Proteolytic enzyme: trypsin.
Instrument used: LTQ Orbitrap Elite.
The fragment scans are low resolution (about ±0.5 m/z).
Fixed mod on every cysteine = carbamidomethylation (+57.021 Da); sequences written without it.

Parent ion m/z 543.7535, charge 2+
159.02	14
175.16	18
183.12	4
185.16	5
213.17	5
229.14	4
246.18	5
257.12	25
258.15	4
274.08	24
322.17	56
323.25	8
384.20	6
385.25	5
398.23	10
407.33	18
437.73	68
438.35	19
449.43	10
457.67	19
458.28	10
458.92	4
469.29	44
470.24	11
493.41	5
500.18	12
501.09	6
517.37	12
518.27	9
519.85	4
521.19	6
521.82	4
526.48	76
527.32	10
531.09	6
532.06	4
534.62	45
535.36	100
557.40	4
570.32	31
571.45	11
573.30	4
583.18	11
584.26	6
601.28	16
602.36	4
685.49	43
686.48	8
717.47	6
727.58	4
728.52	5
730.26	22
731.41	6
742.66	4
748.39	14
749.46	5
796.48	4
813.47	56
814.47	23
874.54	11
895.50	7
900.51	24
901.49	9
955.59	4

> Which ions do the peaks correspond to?
175.16 (y_1 +R); 322.17 (y_2 +F); 469.29 (y_3 +F); 570.32 (y_4 +T); 685.49 (y_5 +D); 813.47 (y_6 +Q); 407.33 (y_6++); 900.51 (y_7 +S); 274.08 (b_2 +WS); 517.37 (b_4 +QD); 796.48 (y_6-NH3); 398.23 (y_6-H2O++); 257.12 (b_2-NH3); 384.20 (b_3-H2O); 500.18 (b_4-NH3); 601.28 (b_5-NH3); 748.39 (b_6-NH3); 895.50 (b_7-NH3); 246.18 (a_2); 534.62 (precursor-H2O++); 470.24 (y_3 13C); 571.45 (y_4 13C); 602.36 (b_5-NH3 13C); 686.48 (y_5 13C); 749.46 (b_6-NH3 13C); 814.47 (y_6 13C); 901.49 (y_7 13C)

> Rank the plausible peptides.
WSQDTFFR
Estimated probability: 0.99

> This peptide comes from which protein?
Uncharacterized protein (Tb07.13M20.300, Q57YB5), residues 179 to 186.